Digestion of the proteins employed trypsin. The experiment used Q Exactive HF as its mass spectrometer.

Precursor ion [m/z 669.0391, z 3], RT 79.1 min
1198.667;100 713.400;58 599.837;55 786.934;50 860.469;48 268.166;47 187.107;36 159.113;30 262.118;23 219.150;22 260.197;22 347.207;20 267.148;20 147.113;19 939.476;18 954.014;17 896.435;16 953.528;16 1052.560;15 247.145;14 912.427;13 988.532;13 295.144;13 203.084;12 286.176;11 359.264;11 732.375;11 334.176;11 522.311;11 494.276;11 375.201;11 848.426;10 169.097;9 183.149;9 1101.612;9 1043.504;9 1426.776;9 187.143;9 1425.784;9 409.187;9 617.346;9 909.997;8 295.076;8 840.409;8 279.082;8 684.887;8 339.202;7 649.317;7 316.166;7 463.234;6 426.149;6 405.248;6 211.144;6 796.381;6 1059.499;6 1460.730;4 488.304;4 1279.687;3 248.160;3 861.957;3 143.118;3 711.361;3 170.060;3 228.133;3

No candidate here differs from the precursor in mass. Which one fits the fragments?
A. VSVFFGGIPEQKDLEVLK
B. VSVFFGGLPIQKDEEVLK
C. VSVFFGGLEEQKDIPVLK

Answer: B

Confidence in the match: 99%
Peaks accounted for:
147.113  y1
159.113  a2
169.097  b2-H2O
183.149  LP-CO internal
187.107  b2
211.144  LP internal
219.150  VF-CO internal
228.133  GGL internal
247.145  VF internal
260.197  y2
262.118  FGG internal
267.148  FF-CO internal
268.166  b3-H2O
286.176  b3
295.144  FF internal
316.166  SVF-H2O internal
334.176  SVF internal
339.202  PIQ internal
359.264  y3
375.201  FGGL internal
409.187  FFGG internal
488.304  y4
599.837  y10++
617.346  y5
684.887  y12++
713.400  y13++
732.375  y6
786.934  y14++
860.469  y7
909.997  y16++
953.528  y17++
988.532  y8
1101.612  y9
1198.667  y10
1425.784  y13
1426.776  y13 isotope